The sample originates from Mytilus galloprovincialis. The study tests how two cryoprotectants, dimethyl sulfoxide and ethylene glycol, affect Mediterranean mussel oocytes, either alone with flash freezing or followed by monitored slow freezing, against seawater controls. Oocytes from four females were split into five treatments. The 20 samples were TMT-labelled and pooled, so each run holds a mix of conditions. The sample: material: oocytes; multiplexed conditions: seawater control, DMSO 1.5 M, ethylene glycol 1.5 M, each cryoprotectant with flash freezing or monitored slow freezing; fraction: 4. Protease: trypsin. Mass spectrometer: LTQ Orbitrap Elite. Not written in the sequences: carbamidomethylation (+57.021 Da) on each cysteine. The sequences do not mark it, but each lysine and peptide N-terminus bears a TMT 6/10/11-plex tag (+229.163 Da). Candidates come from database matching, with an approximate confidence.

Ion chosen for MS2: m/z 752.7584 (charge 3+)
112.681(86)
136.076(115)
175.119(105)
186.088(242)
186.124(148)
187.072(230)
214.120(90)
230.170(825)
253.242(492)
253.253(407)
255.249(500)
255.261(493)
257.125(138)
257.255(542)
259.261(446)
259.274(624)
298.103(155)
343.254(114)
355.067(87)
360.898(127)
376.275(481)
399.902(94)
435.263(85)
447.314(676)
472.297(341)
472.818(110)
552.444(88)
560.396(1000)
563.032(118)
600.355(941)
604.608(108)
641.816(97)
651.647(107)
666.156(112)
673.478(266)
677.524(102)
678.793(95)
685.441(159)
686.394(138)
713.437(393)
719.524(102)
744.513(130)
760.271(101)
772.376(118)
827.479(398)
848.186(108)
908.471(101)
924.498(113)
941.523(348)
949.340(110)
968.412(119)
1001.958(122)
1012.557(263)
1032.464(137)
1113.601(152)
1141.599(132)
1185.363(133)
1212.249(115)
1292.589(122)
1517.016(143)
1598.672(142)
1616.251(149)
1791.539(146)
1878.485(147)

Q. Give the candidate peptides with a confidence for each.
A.
* LEQINNAEGEANAILAK, probability 99%

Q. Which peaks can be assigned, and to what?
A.
230.17 intact tag
257.13 int ANA
343.25 b1
376.28 y1
447.31 y2
472.30 b2
560.40 y3
600.36 b3
673.48 y4
685.44 a4
713.44 b4
744.51 y5
827.48 b5
924.50 b6-NH3
941.52 b6
1012.56 b7
1113.60 a8
1141.60 b8